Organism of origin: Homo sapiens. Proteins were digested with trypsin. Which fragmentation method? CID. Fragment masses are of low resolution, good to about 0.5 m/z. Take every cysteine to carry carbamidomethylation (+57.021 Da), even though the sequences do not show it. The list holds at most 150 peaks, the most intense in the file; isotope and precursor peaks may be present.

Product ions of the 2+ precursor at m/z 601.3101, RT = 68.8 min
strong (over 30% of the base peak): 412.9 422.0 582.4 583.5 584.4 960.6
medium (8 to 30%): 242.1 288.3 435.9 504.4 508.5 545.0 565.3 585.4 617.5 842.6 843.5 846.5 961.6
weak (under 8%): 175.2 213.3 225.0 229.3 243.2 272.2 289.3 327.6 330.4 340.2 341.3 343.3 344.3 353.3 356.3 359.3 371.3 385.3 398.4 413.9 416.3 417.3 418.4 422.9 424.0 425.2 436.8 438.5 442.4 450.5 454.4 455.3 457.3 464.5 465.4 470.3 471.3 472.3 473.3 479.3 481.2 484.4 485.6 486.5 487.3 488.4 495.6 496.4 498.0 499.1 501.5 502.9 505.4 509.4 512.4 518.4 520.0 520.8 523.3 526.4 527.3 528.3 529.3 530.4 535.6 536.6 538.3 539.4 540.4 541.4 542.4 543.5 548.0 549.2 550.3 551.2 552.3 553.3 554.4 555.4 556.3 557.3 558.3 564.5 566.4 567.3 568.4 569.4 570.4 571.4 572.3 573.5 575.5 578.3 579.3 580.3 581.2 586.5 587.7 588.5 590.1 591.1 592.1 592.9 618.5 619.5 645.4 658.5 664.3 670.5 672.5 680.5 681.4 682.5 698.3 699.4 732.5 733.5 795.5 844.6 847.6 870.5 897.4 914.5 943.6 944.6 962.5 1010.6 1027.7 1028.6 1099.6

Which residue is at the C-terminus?
Arginine, i.e. R.

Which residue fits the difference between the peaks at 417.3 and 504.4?
gap=87.1; residue=serine (S); residue mass=87.0

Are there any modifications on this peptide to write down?
No, none to report.

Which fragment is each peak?
288.3 = y2, 417.3 = y3, 504.4 = y4, 617.5 = y5, 732.5 = y6, 846.5 = y7, 960.6 = y8, 545.0 = y9 2+, 242.1 = b2, 356.3 = b3, 470.3 = b4, 698.3 = b6, 914.5 = b8, 680.5 = b6-H2O, 681.4 = b6-NH3, 897.4 = b8-NH3, 1010.6 = b9-NH3, 418.4 = y3 isotope, 505.4 = y4 isotope, 618.5 = y5 isotope, 682.5 = b6-NH3 isotope, 699.4 = b6 isotope, 733.5 = y6 isotope, 847.6 = y7 isotope, 961.6 = y8 isotope

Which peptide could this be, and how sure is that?
LQNNDISELR
Confidence: near certain, 99%

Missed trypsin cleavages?
No site was missed.

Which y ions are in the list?
y2, y3, y4, y5, y6, y7, y8 and y9.

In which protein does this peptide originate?
Biglycan (BGN, P21810), residues 97 to 106.

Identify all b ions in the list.
b2, b3, b4, b6 and b8.